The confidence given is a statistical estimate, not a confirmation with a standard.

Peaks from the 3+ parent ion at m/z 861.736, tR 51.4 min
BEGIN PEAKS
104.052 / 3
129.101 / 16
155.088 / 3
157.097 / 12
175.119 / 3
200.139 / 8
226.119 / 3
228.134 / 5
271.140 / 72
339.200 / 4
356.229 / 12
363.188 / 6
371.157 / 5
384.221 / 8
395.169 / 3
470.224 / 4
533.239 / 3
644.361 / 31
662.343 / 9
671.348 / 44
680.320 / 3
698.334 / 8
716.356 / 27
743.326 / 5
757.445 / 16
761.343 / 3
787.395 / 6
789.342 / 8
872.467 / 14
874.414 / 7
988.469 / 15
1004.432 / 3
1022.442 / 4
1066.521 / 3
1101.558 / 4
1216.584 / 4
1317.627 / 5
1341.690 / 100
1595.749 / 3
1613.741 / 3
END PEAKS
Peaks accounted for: y1 at 175.119, y6 at 716.356, y7 at 787.395, y8 at 874.414, y9 at 988.469, y10 at 1101.558, y11 at 1216.584, y12 at 1317.627, b5 at 533.239, b10 at 1022.442, b15 at 1595.749, b10-H2O at 1004.432, imm M at 104.052
Proposed peptide: MSSNISETTAMITDINSAPSEIDR
Estimated confidence: fairly confident
Mods: none
Molecular formula: C104H175N29O43S2
Share of listed intensity explained: 17%
Bonds covered: 10 of 23
Measured neutral mass: 2582.186 Da

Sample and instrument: Enzyme: trypsin.